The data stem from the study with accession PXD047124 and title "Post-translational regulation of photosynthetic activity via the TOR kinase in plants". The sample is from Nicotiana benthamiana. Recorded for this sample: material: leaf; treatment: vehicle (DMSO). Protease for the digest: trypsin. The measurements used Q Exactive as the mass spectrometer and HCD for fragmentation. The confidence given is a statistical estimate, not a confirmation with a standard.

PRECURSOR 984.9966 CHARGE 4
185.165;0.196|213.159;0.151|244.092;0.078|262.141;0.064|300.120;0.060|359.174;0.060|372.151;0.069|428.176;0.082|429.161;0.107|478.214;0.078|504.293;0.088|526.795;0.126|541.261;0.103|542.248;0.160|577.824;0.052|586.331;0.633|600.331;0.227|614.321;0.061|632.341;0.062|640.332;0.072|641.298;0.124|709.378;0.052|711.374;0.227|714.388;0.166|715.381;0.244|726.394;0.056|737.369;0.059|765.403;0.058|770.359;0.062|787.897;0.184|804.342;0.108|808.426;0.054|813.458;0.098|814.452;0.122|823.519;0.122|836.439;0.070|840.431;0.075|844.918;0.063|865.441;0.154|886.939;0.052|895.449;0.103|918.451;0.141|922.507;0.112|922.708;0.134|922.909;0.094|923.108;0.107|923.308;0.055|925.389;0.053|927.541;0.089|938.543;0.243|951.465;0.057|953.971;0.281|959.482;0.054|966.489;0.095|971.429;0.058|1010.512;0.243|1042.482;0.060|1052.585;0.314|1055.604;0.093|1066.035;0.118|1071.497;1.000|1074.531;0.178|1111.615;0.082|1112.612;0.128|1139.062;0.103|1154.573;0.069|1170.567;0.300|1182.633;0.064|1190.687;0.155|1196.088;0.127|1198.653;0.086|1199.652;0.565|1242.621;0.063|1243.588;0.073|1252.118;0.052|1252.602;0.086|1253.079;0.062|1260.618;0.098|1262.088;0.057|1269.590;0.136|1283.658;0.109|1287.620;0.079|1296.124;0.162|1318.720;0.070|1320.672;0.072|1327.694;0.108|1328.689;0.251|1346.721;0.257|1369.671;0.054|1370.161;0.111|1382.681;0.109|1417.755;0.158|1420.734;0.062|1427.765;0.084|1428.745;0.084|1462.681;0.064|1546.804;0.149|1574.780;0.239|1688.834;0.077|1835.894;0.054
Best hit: LVLNRNIDNFFAENEQLAFNPGHIVPGLYYSEDK
Chance of being right: 0.99
Calculated mass: 3935.9483 Da; Neutral mass: 3935.957 Da
Matched peaks: 262.141 is y2, 478.214 is y4, 804.342 is y6, 1071.497 is y9, 1170.567 is y10, 1283.658 is y11, 1574.780 is y14, 787.897 is y14(2+), 1688.834 is y15, 844.918 is y15(2+), 1835.894 is y16, 918.451 is y16(2+), 953.971 is y17(2+), 1010.512 is y18(2+), 1074.531 is y19(2+), 1139.062 is y20(2+), 1196.088 is y21(2+), 1260.618 is y22(2+), 1296.124 is y23(2+), 1369.671 is y24(2+), 213.159 is b2, 823.519 is b7, 938.543 is b8, 1052.585 is b9, 526.795 is b9(2+), 1199.652 is b10, 600.331 is b10(2+), 1346.721 is b11, 1417.755 is b12, 709.378 is b12(2+), 1546.804 is b13, 895.449 is b15(2+), 959.482 is b16(2+), 1066.035 is y19-17(2+), 1287.620 is y23-17(2+), 1182.633 is b10-17, 886.939 is b15-17(2+), 185.165 is a2, 1318.720 is a11, 244.092 is internal EN, 359.174 is internal FNP, 372.151 is internal NEQ, 504.293 is internal PGHIV, 1370.161 is y24(2+) 13C